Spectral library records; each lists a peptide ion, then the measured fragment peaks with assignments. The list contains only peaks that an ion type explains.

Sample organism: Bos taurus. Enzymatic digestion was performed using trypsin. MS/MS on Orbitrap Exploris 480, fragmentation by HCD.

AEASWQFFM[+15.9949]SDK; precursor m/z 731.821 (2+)
• m_z:120.081; int:27; annotation:immonium F
• m_z:129.102; int:28; annotation:y1-H2O
• m_z:130.086; int:9; annotation:y1-NH3
• m_z:147.113; int:16; annotation:y1
• m_z:159.077; int:9; annotation:internal AS
• m_z:159.092; int:33; annotation:immonium W
• m_z:173.092; int:67; annotation:a2
• m_z:201.087; int:100; annotation:b2
• m_z:272.124; int:25; annotation:b3
• m_z:274.118; int:10; annotation:internal SW
• m_z:341.145; int:11; annotation:b4-H2O
• m_z:349.171; int:15; annotation:y3
• m_z:359.156; int:9; annotation:b4
• m_z:496.207; int:17; annotation:y4
• m_z:579.276; int:15; annotation:y5-CH4SO
• m_z:643.276; int:29; annotation:y5
• m_z:726.344; int:25; annotation:y6-CH4SO
• m_z:790.344; int:46; annotation:y6
• m_z:854.404; int:18; annotation:y7-CH4SO
• m_z:901.376; int:22; annotation:y7-NH3
• m_z:918.402; int:35; annotation:y7
• m_z:1040.483; int:20; annotation:y8-CH4SO
• m_z:1104.481; int:20; annotation:y8
• m_z:1127.517; int:17; annotation:y9-CH4SO
• m_z:1191.514; int:17; annotation:y9
• m_z:1198.554; int:14; annotation:y10-CH4SO
• m_z:1262.553; int:16; annotation:y10
Match confidence: 99%